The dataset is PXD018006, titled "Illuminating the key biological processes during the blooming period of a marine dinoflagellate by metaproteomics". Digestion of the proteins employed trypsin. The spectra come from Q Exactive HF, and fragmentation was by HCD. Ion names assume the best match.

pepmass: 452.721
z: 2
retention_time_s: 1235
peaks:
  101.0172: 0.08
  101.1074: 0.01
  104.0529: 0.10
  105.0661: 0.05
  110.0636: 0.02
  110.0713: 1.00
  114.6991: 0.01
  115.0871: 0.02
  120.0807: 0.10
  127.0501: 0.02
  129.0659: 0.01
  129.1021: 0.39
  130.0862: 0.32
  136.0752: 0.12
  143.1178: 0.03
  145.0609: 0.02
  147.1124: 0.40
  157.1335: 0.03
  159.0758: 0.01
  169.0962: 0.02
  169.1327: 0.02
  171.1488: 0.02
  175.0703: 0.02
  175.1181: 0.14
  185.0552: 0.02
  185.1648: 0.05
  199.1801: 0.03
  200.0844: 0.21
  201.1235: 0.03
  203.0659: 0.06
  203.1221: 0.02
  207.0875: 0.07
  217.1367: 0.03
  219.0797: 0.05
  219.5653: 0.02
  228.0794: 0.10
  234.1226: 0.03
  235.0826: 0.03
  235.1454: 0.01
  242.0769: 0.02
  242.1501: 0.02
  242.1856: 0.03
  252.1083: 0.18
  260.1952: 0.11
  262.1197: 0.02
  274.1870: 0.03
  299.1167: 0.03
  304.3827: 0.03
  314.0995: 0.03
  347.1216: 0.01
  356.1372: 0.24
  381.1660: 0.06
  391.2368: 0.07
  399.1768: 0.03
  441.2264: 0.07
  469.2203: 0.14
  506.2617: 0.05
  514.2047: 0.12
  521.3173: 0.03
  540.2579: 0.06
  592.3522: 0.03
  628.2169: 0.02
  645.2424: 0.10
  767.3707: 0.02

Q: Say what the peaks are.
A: 101.1074 = K immonium | 104.0529 = M immonium | 110.0713 = H immonium | 120.0807 = F immonium | 129.1021 = y(1)-H2O | 130.0862 = y(1)-NH3 | 147.1124 = y(1) | 234.1226 = int. NF-CO | 235.0826 = b(2)-NH3 | 242.1856 = y(2)-H2O | 252.1083 = b(2) | 260.1952 = y(2) | 262.1197 = int. NF | 381.1660 = b(3)-H2O | 391.2368 = y(3) | 399.1768 = b(3) | 506.2617 = y(4) | 514.2047 = b(4) | 628.2169 = b(5)-NH3 | 645.2424 = b(5) | 767.3707 = y(6)

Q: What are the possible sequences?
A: HNFN[Deamidated]MLK
P(correct): 99%
Alternative assignments: none close

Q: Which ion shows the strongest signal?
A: m/z 110.0713 = H immonium; the immonium ion of histidine.

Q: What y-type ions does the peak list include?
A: y1, y2, y3, y4 and y6.

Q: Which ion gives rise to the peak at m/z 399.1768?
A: Peak at m/z 399.1768, assigned b(3): the first 3 residues (HNF), charge 1+.